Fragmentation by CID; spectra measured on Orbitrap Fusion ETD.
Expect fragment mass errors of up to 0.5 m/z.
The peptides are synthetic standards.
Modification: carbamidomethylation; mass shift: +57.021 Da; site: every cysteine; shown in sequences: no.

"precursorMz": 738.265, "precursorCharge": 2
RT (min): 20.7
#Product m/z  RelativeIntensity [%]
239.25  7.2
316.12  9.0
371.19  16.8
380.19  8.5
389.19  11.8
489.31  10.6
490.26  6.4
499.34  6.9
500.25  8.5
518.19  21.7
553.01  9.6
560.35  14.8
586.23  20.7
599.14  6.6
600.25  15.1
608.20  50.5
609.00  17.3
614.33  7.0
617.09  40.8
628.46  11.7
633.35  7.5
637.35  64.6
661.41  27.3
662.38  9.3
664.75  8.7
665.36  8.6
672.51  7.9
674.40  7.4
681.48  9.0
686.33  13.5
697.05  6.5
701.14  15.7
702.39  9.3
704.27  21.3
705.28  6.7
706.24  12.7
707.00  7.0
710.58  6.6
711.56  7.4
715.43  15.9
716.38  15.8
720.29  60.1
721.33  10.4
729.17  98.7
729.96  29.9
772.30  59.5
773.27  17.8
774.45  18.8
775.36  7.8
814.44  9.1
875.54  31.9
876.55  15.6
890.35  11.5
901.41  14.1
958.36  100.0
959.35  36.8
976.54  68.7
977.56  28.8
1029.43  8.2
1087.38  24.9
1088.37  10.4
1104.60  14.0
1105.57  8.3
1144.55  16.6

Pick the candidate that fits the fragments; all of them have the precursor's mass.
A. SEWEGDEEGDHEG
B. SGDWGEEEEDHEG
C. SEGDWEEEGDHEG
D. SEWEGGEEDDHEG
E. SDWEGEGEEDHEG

(E)
Count of matched b and y ions: 3 for A, 5 for B, 6 for C, 2 for D and 12 for E.

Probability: 99%
Fragment matches:
* 371.19 = b_3-H2O
* 389.19 = b_3
* 500.25 = b_4-H2O
* 518.19 = b_4
* 586.23 = y_5
* 637.35 = y_11(2+)
* 704.27 = b_6
* 705.28 = b_6+i
* 729.17 = prec-H2O(2+)
* 772.30 = y_7
* 773.27 = y_7+i
* 890.35 = b_8
* 901.41 = y_8
* 958.36 = y_9
* 959.35 = y_9+i
* 1087.38 = y_10
* 1088.37 = y_10+i